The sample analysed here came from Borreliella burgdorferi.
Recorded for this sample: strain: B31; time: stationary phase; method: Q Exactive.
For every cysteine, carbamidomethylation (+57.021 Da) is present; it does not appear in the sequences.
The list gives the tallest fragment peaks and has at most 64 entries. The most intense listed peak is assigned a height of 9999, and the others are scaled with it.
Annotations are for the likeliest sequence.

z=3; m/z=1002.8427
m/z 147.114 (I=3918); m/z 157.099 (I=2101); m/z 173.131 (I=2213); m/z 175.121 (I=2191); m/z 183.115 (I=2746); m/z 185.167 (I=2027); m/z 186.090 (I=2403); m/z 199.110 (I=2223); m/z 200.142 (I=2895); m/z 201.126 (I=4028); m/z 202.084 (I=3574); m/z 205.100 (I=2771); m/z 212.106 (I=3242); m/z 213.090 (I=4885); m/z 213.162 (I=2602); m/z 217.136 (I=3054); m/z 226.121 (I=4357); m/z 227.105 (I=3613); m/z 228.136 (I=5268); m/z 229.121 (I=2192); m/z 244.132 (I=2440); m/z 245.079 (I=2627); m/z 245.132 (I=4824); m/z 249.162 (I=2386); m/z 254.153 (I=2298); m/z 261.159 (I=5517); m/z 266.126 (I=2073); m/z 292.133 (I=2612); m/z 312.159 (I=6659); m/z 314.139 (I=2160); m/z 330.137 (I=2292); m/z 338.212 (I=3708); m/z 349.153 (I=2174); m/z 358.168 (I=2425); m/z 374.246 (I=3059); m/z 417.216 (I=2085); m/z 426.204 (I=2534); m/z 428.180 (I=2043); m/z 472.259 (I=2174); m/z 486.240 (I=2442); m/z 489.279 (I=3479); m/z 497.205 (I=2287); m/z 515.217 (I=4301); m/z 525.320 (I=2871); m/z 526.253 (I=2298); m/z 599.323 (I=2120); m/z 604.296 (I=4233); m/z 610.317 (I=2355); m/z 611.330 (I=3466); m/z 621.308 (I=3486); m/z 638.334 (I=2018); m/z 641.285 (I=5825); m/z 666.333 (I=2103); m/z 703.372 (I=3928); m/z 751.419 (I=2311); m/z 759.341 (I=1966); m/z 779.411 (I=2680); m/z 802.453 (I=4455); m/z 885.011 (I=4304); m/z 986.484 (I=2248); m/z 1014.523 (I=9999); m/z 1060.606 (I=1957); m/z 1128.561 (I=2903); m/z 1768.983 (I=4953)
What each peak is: 147.11: y1+, 205.10: b2+, 244.13: y2-NH3+, 261.16: y2+, 312.16: internal-PDV, 314.14: internal-PES, 330.14: internal-VDD, 349.15: internal-GYQ, 374.25: y3+, 426.20: internal-NPDV, 428.18: internal-PESN, 472.26: y4-NH3+, 489.28: y4+, 515.22: internal-PESNS, 526.25: internal-PDVVD, 604.30: y5+, 638.33: a6+, 641.29: internal-PDVVDD, 666.33: b6+, 703.37: y6+, 751.42: a7+, 779.41: b7+, 802.45: y7+, 1014.52: y9+, 1128.56: y10+
Peptide: FGYQGLLPESNSPFINLNPDVVDDINK selected as M+1
How sure: tentative, 55%
Could also be: FGYQGLLPESN(deam)SPFINLNPDVVDDINK [speculative, 15%]; FGYQGLLPESNSPFIN(deam)LNPDVVDDINK [speculative, 15%]